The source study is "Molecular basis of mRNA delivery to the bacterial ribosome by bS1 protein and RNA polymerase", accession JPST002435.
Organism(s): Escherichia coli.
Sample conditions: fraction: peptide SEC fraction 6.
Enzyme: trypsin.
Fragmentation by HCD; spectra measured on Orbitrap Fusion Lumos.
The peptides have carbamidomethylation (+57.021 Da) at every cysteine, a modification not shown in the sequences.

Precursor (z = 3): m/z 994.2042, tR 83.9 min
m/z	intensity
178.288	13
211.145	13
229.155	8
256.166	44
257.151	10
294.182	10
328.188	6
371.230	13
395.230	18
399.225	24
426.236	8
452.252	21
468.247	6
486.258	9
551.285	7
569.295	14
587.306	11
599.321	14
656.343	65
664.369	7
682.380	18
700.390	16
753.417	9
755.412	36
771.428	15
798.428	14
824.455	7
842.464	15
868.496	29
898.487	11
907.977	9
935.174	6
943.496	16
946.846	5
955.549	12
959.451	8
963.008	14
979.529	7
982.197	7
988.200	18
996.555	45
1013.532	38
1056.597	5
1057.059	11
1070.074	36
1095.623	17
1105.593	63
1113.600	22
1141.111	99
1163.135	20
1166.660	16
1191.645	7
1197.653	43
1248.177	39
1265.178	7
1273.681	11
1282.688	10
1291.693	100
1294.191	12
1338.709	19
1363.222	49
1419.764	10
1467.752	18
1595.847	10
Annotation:
294.182 → y2
395.230 → y3
452.252 → y4
599.321 → y5
656.343 → y6
755.412 → y7
868.496 → y8
996.555 → y9
1095.623 → y10
1166.660 → y11
1338.709 → y13
1467.752 → y14
1595.847 → y15
798.428 → y15++
898.487 → y17++
963.008 → y18++
1013.532 → y19++
1070.074 → y20++
1105.593 → y21++
1141.111 → y22++
1197.653 → y23++
1248.177 → y24++
1291.693 → y25++
1363.222 → y26++
1419.764 → y27++
946.846 → y27+++
256.166 → b3
399.225 → b4
486.258 → b5
587.306 → b6
700.390 → b7
771.428 → b8
842.464 → b9
955.549 → b10
1056.597 → b11
907.977 → b18++
943.496 → b19++
1057.059 → b21++
1113.600 → b22++
1163.135 → b23++
1191.645 → b24++
1265.178 → b25++
426.236 → y8-NH3++
979.529 → y9-NH3
1282.688 → y25-H2O++
468.247 → b5-H2O
569.295 → b6-H2O
682.380 → b7-H2O
753.417 → b8-H2O
824.455 → b9-H2O
371.230 → a4
988.200 → parent-H2O+++
229.155 → internal LE[+14.0157]-CO
257.151 → internal LE[+14.0157]
328.188 → internal ALE[+14.0157]
Assignment: AALE[+14.0157]STLAAITESLKEGDAVQLVGFGTFK, 90%
Mods: methylation on E4
Elemental formula: C134H218N32O44
Error: +3.5 ppm
Share of listed intensity explained: 94%
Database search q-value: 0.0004
Source protein: DNA-binding protein HU-alpha (hupA, P0ACF2)
Organism: Escherichia coli
Stretches of unproven order: S13-L14, G17-D18, F28-K29